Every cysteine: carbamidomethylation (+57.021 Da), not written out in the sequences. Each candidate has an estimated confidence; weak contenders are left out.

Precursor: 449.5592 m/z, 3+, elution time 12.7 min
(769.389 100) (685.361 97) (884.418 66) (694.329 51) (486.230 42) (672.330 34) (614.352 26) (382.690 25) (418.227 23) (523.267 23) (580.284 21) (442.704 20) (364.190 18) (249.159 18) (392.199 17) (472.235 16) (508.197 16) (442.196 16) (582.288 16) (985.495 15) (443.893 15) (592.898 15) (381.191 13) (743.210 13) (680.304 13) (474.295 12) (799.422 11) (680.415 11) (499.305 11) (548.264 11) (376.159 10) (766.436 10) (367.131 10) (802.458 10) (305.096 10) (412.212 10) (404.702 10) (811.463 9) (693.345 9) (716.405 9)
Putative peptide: LYSVDPSVSHDK [90%]
Formula: C59H91N15O21
Calculated monoisotopic mass: 1345.6514 Da
Bond coverage: 5 of 11
Observed mass: 1345.656 Da
Peak identities: 249.16 a2 | 364.19 b3 | 381.19 y3-H2O | 442.70 y8²⁺ | 486.23 y4 | 672.33 y6 | 769.39 y7 | 884.42 y8

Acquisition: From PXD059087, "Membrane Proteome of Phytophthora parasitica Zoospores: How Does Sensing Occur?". Organism: Phytophthora nicotianae. Experimental condition: material: zoospore flagella membrane fraction; time: zoospore stage; medium: V8 liquid medium, then 2% water agar for 7 days, zoospores released in water; extract: membrane-enriched (Mem-PER), SDS-PAGE gel band in-gel tryptic digest. For digestion, trypsin was used. Instrument for these spectra: timsTOF Pro.